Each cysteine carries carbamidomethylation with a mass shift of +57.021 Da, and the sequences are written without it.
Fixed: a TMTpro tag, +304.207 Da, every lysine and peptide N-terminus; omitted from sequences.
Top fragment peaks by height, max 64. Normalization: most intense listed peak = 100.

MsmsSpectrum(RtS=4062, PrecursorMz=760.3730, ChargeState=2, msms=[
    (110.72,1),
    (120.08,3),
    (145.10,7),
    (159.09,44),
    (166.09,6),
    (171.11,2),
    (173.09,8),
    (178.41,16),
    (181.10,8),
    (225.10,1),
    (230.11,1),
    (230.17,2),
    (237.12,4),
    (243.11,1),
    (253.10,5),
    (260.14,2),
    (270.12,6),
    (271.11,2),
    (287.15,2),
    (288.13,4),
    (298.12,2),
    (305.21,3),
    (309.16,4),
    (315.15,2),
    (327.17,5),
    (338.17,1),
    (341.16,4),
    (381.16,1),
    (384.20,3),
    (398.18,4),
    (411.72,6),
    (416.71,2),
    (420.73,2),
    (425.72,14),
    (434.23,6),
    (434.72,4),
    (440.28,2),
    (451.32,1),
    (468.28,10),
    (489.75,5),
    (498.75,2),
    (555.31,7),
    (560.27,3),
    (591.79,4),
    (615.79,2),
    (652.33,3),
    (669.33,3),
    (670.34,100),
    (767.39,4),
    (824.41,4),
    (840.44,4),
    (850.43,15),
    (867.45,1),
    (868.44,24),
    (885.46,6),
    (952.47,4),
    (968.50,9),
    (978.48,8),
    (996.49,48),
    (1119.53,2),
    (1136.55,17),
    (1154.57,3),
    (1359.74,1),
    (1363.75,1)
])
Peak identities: 166.09 (y1), 237.12 (y2), 338.17 (y3), 468.28 (b1), 555.31 (b2), 670.34 (b3), 767.39 (b4), 868.44 (b5), 996.49 (b6), 652.33 (b3-H2O), 978.48 (b6-H2O), 440.28 (a1), 840.44 (a5), 968.50 (a6), 145.10 (internal-TA-CO), 173.09 (internal-TA), 230.11 (internal-TQ), 260.14 (internal-WT-CO), 270.12 (internal-WT-H2O), 287.15 (internal-QW-CO), 288.13 (internal-WT), 309.16 (internal-PTQ-H2O), 315.15 (internal-QW), 327.17 (internal-PTQ), 120.08 (immonium F), 159.09 (immonium W), 305.21 (cleaved tag)
Rank 1: YSDPTQWTAF
Estimated confidence: 0.99
Other candidates: nothing close
Modifications: only the fixed ones
Monoisotopic mass: 1518.7315 Da
Precursor mass error: -0.1 ppm
Bonds covered: 9 of 9
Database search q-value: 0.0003
Protein match: Suppressor of tumorigenicity 14 protein (ST14, Q9Y5Y6)
Protein positions: 666-675
Organism: Homo sapiens
Cleavage: one end was not made by the enzyme

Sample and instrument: Source species: Homo sapiens. Sample details: strain: HCT116; material: cell lysate; extract: soluble fraction after 48-58 °C heat gradient; multiplexed treatments: water control, O-acetyl-ADP-ribose, ADP-ribose, nicotinamide, NAD, AMP (1 mM each). Digestion protease: trypsin. Tandem mass spectra were obtained on Orbitrap Fusion Lumos by means of HCD fragmentation.